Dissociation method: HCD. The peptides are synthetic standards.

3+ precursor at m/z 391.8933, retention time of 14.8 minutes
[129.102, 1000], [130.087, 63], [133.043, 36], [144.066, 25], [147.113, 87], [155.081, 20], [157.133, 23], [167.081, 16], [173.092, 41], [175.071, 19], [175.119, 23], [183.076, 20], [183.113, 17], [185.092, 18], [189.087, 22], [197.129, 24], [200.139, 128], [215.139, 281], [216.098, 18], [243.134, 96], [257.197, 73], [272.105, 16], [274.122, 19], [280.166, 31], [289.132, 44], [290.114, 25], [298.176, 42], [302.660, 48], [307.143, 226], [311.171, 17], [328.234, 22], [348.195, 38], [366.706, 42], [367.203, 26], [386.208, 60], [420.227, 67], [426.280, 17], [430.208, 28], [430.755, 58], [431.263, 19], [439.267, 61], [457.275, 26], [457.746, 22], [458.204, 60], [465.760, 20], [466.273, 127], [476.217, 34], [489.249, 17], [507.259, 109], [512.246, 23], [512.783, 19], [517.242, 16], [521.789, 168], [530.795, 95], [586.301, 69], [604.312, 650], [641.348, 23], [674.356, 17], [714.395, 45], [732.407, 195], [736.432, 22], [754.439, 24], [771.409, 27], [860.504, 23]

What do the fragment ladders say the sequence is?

The precursor is at m/z 391.8933, its charge is 3+, and its neutral mass is 1172.658 Da.

y series (read from the C-terminus; start 19.018, water plus a proton):
y1 147.113: +128.095 = K
y2 307.143: +160.030 = C(+57.02)
y3 420.227: +113.084 = L/I
y4 507.259: +87.032 = S
y5 604.312: +97.053 = P
y6 732.407: +128.095 = K
y7 860.504: +128.097 = K
From the last y ion to the whole peptide (MH+): 313.16 = residues not identified by this step

b ions in order from the N-terminus, measured from a proton (1.007):
b2 243.134: +242.127 = possibly E + L/I, or K + N (order not shown)
b ion 754.439: +511.305 = residues not identified by this step
Last b -> MH+ - H2O (whole peptide): 401.22 = residues not identified by this step

From b 243.134, y 860.504 and the neutral mass: 71.03 = A

Partial sequence: {242.127}AKKPSLC[+57.0215]K. Any L could be I.

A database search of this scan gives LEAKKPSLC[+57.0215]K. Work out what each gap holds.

The gap of 242.127 is LE, calculated 242.127.
The whole peptide comes to 1172.659 Da, against 1172.658 measured.

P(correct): 99%
Marked peaks:
ion	m/z
y1-H2O	129.102
y1-NH3	130.087
immonium C(cam)	133.043
y1	147.113
PS-H2O internal	167.081
PS internal	185.092
AK internal	200.139
a2	215.139
b2	243.134
KK internal	257.197
LC[+57.0215] internal	274.122
PSL-H2O internal	280.166
y2-H2O	289.132
y2-NH3	290.114
PSL internal	298.176
y5²⁺	302.660
y2	307.143
AKK internal	328.234
y6²⁺	366.706
y3	420.227
y7²⁺	430.755
EAKK internal	457.275
PSLC[+57.0215] internal	458.204
y8²⁺	466.273
y4-H2O	489.249
y4	507.259
y9-H2O²⁺	521.789
y9²⁺	530.795
y5-H2O	586.301
y5	604.312
y6-H2O	714.395
y6	732.407
b7-H2O	736.432
b7	754.439
y7	860.504